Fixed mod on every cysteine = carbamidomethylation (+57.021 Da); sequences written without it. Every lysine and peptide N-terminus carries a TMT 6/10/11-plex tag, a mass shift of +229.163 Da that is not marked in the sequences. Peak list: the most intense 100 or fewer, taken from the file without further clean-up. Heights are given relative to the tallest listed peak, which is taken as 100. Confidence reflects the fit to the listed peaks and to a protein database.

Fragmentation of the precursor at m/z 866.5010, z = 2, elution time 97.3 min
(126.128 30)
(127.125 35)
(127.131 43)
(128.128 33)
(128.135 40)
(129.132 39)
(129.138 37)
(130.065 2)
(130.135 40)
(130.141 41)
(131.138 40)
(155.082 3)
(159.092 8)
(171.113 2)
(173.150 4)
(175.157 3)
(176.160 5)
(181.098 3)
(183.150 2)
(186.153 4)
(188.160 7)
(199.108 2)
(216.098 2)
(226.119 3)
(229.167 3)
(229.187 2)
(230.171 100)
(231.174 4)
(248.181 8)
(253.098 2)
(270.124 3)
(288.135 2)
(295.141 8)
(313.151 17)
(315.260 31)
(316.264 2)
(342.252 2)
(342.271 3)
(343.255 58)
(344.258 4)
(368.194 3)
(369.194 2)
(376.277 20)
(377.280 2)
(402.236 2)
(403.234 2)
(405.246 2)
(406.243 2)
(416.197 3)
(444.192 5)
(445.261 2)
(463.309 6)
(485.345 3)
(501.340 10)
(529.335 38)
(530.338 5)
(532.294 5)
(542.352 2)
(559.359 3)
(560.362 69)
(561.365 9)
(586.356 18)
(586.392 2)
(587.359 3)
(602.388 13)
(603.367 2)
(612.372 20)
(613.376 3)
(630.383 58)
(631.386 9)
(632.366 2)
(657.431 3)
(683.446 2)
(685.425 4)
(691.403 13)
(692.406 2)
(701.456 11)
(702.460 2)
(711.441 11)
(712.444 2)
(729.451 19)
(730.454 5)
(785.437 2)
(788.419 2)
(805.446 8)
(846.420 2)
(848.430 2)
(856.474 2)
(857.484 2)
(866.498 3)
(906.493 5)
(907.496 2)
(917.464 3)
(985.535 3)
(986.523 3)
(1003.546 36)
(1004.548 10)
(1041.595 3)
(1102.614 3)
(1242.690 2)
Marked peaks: y1 376.277, y2 463.309, y3 560.362, y4 691.403, y5 805.446, y6 906.493, y7 1003.546, y8 1102.614, b1 343.255, b2 529.335, b3 630.383, b4 729.451, b7 1041.595, y3-H2O 542.352, y5-NH3 788.419, y7-H2O 985.535, y7-NH3 986.523, b3-H2O 612.372, b4-H2O 711.441, a1 315.260, a2 501.340, a3 602.388, a4 701.456, prec++ 866.498, internal PT-CO 171.113, internal PT-H2O 181.098, internal PT 199.108, internal TN 216.098, internal WT-H2O 270.124, internal WT 288.135, internal PTN-H2O 295.141, internal PTN 313.151, internal PTNM 444.192, immonium W 159.092, tag ion 230.171, tag reporter 126.128, tag reporter 127.125, tag reporter 127.131, tag reporter 128.128, tag reporter 128.135, tag reporter 129.132, tag reporter 129.138, tag reporter 130.135, tag reporter 130.141, tag reporter 131.138, tag ion 13C 231.174, a1 13C 316.264, b1 13C 344.258, y1 13C 377.280, b2 13C 530.338, y3 13C 561.365, b3-H2O 13C 613.376, b3 13C 631.386, y4 13C 692.406, a4 13C 702.460, b4-H2O 13C 712.444, b4 13C 730.454, y6 13C 907.496, y7 13C 1004.548
Peptide call: LWTVPTNMPSK (99%)
Mods: only the fixed ones; Calculated monoisotopic mass: 1730.9795 Da; Precursor error: +4.6 ppm; Explained intensity: 89%; Cleavages seen: 10 of 10; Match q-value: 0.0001; Protein: Oligodendrocyte-myelin glycoprotein (Omg, Q63912); Protein positions: 158-168; Organism: Mus musculus; Neutral mass: 1730.987 Da; Order not fixed by the main ion series: none

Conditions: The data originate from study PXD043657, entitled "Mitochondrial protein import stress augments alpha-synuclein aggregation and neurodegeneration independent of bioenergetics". In terms of species, the sample is from Mus musculus. Proteins were proteolysed with trypsin. Acquisition was done on Orbitrap Fusion Lumos.